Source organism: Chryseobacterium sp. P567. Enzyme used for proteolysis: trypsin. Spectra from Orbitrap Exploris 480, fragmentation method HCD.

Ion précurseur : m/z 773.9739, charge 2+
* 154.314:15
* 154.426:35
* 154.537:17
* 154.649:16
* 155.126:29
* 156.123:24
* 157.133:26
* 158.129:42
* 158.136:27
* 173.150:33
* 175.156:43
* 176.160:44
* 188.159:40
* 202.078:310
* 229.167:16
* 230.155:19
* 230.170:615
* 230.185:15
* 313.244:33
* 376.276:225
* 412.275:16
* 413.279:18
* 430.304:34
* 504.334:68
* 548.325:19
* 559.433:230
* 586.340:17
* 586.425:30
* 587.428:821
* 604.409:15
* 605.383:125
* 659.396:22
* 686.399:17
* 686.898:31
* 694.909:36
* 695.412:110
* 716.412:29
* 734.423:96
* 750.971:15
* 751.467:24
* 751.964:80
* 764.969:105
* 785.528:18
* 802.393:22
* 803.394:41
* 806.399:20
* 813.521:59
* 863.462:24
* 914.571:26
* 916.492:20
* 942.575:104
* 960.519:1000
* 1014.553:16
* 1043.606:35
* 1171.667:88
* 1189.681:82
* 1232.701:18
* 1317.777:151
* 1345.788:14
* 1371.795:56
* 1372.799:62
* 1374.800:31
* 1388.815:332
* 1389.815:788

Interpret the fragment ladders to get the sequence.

Given a precursor m/z of 773.9739 and a charge of 2+, the neutral mass equals 1545.933 Da.

y ions, from the C-terminus, starting at water plus a proton (19.018):
y1 376.276: +357.258 = K(+229.16)
y2 504.334: +128.058 = Q
y3 605.383: +101.049 = T
y4 734.423: +129.040 = E
y5 863.462: +129.039 = E
y6 960.519: +97.057 = P
MH+ exceeds the last y ion by 586.42, corresponding to K(+229.16) with the terminal +229.16

b ions in order from the N-terminus, measured from a proton (1.007):
b1 587.428: +586.421 = K(+229.16) with the terminal +229.16
b3 813.521: +226.093 = a gap that could be E + P
b5 1043.606: +230.085 = a gap that could be E + T
b6 1171.667: +128.061 = Q
From the end of the b ladder to the whole peptide (MH+, less water): 357.26 = K(+229.16)

The peptide that matches is (+229.16)-K(+229.16)PEETQK(+229.16), with a calculated mass of 1545.933 Da.

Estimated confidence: 0.99
Annotation: 230.170 whole tag | 376.276 y1 | 504.334 y2 | 559.433 a1 | 586.340 b6²⁺ | 587.428 b1 | 605.383 y3 | 716.412 y4-H2O | 734.423 y4 | 764.969 p-H2O²⁺ | 785.528 a3 | 813.521 b3 | 863.462 y5 | 960.519 y6 | 1043.606 b5 | 1171.667 b6